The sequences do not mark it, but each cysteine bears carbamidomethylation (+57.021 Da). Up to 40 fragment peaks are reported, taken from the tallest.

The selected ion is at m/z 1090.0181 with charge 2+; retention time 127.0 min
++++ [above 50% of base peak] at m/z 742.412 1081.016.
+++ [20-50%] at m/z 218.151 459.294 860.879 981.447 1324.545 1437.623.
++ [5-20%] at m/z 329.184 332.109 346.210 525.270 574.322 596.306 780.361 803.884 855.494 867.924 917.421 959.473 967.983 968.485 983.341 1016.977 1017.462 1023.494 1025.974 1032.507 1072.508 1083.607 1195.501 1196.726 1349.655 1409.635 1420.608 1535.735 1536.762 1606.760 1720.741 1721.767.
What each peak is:
mz,ion
742.412,y7
1081.016,parent-H2O^2+
459.294,y4
1437.623,b13
1324.545,b12
218.151,y2
968.485,y18^2+ isotope
1720.741,b16
1032.507,y19^2+
855.494,y8
346.210,y3
983.341,b9
967.983,y18^2+
1409.635,a13
1195.501,b11
574.322,y5
803.884,y14^2+
959.473,y18-NH3^2+
1535.735,y13
1023.494,y19-H2O^2+
867.924,y16^2+
1349.655,y12
332.109,b3
1606.760,y14
329.184,y3-NH3
1083.607,y10
596.306,int PADLQA
Best candidate: DESLGAAWDIVEIPADLQAK with a potassium ion in place of a proton (+37.956 Da); the site is not settled - 90%
Neutral mass: 2178.022 Da

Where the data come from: Proteolysis was carried out with trypsin. The mass spectrometer was Q Exactive.